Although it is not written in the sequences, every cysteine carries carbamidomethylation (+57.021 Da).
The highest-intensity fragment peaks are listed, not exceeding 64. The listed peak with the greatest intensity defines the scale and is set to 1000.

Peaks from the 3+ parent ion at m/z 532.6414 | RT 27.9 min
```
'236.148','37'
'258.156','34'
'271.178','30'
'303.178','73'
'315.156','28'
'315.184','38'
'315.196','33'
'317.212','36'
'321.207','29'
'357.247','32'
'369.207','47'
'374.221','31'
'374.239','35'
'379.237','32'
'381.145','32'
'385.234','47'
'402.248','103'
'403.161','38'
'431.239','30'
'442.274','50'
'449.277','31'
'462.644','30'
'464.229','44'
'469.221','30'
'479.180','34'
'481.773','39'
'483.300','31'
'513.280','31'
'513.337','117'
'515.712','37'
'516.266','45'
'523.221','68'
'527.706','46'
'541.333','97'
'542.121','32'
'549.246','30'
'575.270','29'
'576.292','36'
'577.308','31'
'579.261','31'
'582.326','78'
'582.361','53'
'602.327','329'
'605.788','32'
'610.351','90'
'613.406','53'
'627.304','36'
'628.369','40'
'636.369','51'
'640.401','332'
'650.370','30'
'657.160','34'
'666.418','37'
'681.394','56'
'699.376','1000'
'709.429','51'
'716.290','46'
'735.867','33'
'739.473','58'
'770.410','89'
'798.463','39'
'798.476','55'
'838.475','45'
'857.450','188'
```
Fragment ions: 303.178 -> y(2)+ | 402.248 -> y(3)+ | 442.274 -> b(4)+ | 449.277 -> b(9)++ | 513.280 -> y(4)-H2O+ | 513.337 -> a(5)+ | 541.333 -> b(5)+ | 602.327 -> y(5)+ | 640.401 -> b(6)+ | 699.376 -> y(6)+ | 739.473 -> b(7)+ | 770.410 -> y(7)+ | 798.463 -> precursor++ | 857.450 -> y(8)+
Best hit: VDKVVVVSAPAEVQR
Confidence: 0.99
Formula: C70H122N20O22
Calculated mass: 1594.9043 Da
Backbone bonds with an ion: 9 of 14
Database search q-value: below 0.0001
Source protein: Dephospho-CoA kinase (coaE, P58100)

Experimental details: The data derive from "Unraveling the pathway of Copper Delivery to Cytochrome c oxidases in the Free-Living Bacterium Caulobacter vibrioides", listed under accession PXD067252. The sample derives from Caulobacter vibrioides NA1000. Sample details: strain: NA1000; material: whole cells. Protease: trypsin. Data were collected on timsTOF Pro.